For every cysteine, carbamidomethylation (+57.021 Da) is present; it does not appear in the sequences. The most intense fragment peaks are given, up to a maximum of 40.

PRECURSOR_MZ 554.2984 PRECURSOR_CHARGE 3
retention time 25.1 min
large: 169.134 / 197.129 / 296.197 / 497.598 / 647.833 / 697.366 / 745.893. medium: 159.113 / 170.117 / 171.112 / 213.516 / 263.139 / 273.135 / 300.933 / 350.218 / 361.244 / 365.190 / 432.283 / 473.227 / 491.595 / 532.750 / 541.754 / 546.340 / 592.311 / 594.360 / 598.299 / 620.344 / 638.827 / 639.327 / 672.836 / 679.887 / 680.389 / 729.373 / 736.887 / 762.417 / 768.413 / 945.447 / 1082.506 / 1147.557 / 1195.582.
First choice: GIPVVLHTDHCAK[+86.0368]K
Estimated confidence: fairly confident
Molecular formula: C73H121N21O21S
Calculated monoisotopic mass: 1659.8767 Da
Cleavages seen: 10 of 13
Cleavage: one end was not made by the enzyme
Order taken from the database: G1-I2, T8-D9, K13-K14
Ion assignments: 361.244 = y2 +K[+86.0368]K, 432.283 = y3 +A, 592.311 = y4 +C, 729.373 = y5 +H, 365.190 = y5(2+), 945.447 = y7 +TD, 473.227 = y7(2+), 1082.506 = y8 +H, 541.754 = y8(2+), 1195.582 = y9 +L, 598.299 = y9(2+), 647.833 = y10(2+) +V, 697.366 = y11(2+) +V, 745.893 = y12(2+) +P, 497.598 = y12(3+), 171.112 = b2 +GI, 532.750 = y8-H2O(2+), 638.827 = y10-H2O(2+), 639.327 = y10-NH3(2+), 736.887 = y12-H2O(2+), 169.134 = internal PV-CO, 197.129 = internal PV, 296.197 = internal PVV, 350.218 = internal VLH, 546.340 = internal PVVLH

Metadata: Proteome-wide survey of lysine lactylation in the necrotrophic plant pathogen Botrytis cinerea. Mycelial proteins from a pooled set of cultures were digested, lactylated peptides were enriched with a pan anti-lactyllysine antibody and identified by LC-MS/MS; there is no comparison between conditions. Sample conditions: organism: Botrytis cinerea; strain: B05.10; material: mycelium; genotype: wild type; medium: YEPD; extract: anti-lactyllysine enriched tryptic peptides. Protease: trypsin. Spectra from Q Exactive HF, fragmentation method HCD.